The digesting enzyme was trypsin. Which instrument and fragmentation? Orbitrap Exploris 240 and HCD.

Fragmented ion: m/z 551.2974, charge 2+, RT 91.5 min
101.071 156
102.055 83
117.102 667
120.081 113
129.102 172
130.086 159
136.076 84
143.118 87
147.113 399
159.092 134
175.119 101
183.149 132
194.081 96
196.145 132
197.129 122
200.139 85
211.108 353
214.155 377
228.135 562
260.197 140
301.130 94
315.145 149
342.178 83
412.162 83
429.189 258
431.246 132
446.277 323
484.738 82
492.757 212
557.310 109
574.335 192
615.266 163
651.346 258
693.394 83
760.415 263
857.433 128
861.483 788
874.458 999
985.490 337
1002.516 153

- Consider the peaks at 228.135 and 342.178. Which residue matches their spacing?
  A gap of 114.043 fits asparagine (N), residue mass 114.043.

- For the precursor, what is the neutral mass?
  1100.580 Da, calculated as (m/z − 1.00728) × 2.

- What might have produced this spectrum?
  1) VQNWQWLK (prob. 0.99)

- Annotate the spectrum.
  y1+ (147.11), y2+ (260.20), y3+ (446.28), y4+ (574.34), y5+ (760.42), y6+ (874.46), y7+ (1002.52), b2+ (228.14), b3+ (342.18), y1-H2O+ (129.10), y1-NH3+ (130.09), y4-NH3+ (557.31), y6-NH3+ (857.43), y7-NH3+ (985.49), b2-NH3+ (211.11), a2+ (200.14), int. NW (301.13), int. WQ (315.15), int. QNW (429.19), int. NWQW (615.27), Q immonium (101.07), W immonium (159.09)

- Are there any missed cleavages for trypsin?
  Missed cleavages: none.

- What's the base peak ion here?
  That peak, m/z 874.458, is y6+: the last 6 residues (NWQWLK), charge 1+.